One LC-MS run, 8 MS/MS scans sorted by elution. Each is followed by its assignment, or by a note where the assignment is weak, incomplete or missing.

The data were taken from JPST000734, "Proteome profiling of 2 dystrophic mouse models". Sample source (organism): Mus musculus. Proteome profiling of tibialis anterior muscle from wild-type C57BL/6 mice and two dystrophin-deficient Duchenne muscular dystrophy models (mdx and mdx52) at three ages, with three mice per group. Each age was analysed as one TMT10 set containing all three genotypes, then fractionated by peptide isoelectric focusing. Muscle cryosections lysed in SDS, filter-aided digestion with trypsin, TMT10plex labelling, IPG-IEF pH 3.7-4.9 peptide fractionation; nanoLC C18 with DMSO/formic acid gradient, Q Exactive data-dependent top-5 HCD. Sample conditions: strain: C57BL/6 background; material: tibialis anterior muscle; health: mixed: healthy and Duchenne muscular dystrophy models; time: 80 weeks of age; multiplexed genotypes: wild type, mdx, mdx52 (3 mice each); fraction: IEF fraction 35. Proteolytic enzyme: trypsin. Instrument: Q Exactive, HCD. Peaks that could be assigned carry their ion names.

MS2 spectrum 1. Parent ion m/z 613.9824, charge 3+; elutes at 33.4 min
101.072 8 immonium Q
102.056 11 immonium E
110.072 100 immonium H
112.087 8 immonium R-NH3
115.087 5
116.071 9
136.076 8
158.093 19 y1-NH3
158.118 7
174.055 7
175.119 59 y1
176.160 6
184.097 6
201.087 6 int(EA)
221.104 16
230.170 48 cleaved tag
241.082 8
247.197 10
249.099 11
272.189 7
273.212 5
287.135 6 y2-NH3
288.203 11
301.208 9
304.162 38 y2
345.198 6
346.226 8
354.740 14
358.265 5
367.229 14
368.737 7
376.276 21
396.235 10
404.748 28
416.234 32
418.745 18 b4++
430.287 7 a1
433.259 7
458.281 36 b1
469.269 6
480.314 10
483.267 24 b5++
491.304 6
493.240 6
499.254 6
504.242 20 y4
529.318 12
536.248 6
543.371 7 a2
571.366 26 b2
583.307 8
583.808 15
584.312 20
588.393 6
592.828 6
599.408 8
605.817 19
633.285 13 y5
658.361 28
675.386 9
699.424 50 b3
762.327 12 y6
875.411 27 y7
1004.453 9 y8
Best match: (tmt)-K(succ)IQHELEEAEER
How sure: 0.45
Could also be: (tmt)-K(succ)LQHELEEAEER (prob. 0.45)

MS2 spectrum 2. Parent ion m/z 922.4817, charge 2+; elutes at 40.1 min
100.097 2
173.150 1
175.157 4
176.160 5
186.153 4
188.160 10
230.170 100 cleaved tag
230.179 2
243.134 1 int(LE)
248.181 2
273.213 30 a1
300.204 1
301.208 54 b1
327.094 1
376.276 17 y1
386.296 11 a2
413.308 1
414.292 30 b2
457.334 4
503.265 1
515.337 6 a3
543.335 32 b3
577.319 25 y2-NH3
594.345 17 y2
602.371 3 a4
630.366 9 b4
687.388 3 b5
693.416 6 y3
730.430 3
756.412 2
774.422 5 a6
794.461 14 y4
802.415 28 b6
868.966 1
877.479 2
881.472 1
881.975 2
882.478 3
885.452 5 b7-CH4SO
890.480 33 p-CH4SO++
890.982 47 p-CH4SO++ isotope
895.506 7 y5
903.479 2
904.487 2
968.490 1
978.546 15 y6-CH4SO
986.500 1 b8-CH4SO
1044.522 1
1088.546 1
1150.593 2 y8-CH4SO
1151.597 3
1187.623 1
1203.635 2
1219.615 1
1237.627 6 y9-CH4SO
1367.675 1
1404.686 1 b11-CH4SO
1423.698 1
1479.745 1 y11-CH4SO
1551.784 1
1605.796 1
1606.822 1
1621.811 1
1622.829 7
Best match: (tmt)-ALESGDM(ox)TTVW(diox)K(tmt)
How sure: 0.90
Could also be: none

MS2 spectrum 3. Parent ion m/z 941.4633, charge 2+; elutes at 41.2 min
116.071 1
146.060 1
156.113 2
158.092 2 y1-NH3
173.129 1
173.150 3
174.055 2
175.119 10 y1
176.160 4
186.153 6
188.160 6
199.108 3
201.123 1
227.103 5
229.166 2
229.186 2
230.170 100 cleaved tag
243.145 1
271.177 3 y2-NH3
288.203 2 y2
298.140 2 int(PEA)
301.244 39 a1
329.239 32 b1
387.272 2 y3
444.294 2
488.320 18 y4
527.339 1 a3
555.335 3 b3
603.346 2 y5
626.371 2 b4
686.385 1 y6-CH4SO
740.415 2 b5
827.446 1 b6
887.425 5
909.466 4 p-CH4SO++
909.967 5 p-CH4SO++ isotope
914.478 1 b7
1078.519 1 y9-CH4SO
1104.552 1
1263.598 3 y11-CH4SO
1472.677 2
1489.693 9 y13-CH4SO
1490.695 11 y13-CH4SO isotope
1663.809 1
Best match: (tmt)-VPEANSSW(diox)M(ox)DTVIR
How sure: 0.90
Could also be: none

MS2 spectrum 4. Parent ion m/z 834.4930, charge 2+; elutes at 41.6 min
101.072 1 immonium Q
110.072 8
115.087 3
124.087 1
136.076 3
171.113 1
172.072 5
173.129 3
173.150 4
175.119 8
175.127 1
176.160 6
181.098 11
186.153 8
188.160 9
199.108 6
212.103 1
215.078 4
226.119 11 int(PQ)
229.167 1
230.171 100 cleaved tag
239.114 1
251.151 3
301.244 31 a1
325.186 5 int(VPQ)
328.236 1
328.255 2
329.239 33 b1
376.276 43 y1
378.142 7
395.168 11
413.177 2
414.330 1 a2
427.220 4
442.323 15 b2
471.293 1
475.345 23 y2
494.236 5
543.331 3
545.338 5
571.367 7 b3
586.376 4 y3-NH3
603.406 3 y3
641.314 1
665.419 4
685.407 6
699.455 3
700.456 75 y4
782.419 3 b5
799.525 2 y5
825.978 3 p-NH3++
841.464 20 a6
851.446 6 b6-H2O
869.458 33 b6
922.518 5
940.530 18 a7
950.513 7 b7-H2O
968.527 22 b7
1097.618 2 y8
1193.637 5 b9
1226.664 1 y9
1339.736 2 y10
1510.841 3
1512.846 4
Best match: (tmt)-VLED(-h2o)NSVPQVK(tmt)
How sure: 0.85
Could also be: none

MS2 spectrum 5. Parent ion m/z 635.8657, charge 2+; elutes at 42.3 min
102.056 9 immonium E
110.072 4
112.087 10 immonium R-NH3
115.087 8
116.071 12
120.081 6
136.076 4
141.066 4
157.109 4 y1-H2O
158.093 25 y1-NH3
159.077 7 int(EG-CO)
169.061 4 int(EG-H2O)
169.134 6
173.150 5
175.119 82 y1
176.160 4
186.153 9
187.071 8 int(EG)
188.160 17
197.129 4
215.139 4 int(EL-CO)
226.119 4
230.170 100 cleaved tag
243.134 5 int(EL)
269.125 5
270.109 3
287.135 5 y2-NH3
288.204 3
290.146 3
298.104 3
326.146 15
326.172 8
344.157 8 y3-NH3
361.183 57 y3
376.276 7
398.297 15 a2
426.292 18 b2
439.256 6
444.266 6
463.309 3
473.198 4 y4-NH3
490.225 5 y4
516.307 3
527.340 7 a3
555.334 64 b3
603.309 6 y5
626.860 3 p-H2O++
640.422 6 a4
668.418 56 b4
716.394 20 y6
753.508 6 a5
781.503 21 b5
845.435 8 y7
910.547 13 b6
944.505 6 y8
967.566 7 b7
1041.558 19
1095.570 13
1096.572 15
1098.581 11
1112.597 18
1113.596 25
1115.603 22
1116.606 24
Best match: (tmt)-PVELIEGER
How sure: 0.99
Could also be: none

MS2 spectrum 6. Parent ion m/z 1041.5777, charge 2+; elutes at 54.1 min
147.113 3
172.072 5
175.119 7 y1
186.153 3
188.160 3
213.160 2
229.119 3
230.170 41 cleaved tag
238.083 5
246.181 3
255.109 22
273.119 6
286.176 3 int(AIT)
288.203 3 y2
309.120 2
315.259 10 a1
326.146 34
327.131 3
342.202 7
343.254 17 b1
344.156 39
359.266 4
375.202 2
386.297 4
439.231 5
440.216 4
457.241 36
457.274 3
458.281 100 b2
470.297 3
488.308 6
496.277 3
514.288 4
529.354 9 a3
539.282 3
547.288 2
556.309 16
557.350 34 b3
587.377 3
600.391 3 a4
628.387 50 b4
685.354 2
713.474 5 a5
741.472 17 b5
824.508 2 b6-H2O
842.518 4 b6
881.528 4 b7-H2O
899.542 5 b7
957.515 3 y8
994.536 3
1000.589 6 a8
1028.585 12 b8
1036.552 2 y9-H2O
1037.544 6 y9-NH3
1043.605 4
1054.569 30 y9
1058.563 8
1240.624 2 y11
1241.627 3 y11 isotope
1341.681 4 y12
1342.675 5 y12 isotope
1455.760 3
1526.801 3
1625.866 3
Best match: (tmt)-LDVAITGEPPPTATW(ox)LR
How sure: 0.40
Could also be: (tmt)-LDVAITGEPP(ox)PTATWLR (prob. 0.15); (tmt)-LDVAITGEPPP(ox)TATWLR (prob. 0.15)

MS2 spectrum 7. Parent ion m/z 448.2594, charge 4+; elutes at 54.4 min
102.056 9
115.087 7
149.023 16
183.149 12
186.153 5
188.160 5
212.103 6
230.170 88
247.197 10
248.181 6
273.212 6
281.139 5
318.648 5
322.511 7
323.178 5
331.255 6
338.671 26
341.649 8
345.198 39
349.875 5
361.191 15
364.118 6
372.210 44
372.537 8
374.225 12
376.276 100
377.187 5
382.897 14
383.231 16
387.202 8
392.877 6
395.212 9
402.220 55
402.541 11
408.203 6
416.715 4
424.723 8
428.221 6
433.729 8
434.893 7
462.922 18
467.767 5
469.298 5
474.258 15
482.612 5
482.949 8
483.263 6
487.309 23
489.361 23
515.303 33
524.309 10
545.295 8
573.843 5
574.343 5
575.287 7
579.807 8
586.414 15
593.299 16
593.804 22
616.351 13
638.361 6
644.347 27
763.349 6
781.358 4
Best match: no peptide assigned

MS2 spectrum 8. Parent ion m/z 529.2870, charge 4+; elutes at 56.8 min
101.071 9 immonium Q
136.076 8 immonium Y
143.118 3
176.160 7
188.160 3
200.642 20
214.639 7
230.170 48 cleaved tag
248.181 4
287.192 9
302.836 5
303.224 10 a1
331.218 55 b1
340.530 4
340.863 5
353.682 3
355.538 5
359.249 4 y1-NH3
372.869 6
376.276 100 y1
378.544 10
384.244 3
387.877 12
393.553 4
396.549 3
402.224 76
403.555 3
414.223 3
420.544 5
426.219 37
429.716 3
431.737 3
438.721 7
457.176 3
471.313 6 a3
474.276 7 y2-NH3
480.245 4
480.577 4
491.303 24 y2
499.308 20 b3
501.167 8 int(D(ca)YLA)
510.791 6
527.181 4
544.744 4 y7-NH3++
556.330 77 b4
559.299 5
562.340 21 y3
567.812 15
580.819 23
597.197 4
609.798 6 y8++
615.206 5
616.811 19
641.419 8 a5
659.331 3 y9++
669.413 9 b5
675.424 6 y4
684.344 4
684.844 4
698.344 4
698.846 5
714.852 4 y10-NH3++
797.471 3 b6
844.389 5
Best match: (tmt)-TPAGLQVLNDYLADK(tmt) with a calcium ion in place of two protons (+37.947 Da); the site is not settled
How sure: 0.90
Could also be: none